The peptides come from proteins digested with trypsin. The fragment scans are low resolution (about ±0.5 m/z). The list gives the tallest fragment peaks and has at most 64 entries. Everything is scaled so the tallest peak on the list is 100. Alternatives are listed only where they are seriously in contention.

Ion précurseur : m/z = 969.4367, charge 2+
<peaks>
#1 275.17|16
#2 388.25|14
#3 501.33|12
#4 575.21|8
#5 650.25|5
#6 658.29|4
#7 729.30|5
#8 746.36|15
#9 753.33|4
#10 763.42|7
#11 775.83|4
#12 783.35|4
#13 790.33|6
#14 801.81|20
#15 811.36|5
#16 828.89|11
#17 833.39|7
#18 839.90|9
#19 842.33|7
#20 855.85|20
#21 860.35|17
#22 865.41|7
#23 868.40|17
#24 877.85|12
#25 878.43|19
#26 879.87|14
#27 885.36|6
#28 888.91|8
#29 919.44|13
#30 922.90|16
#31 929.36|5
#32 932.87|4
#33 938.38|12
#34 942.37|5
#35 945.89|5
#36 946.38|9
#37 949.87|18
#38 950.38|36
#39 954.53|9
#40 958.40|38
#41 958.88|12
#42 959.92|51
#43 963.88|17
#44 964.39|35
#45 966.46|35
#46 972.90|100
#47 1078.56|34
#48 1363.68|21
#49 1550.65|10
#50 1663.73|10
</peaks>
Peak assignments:
* 275.17 = y2
* 388.25 = y3
* 501.33 = y4
* 575.21 = b5
* 746.36 = y6-NH3 or y12²⁺
* 763.42 = y6
* 775.83 = b13²⁺
* 811.36 = y13²⁺
* 842.33 = b7-H2O
* 860.35 = b7
* 868.40 = y14²⁺
* 878.43 = y7
* 919.44 = a8
* 929.36 = b8-H2O
* 1078.56 = y9
* 1363.68 = y11
* 1550.65 = b13
* 1663.73 = b14
Rank 1: AMDEQGK(+100.02)SLDDFLIKQ - strong
Elemental formula: C83H132N20O31S
Mass error: -25.8 ppm
Matched intensity: 30%
Bond coverage: 9 of 15
Order taken from the database: A1-M2, E4-Q5, G6-K7, S8-L9, D11-F12, K15-Q16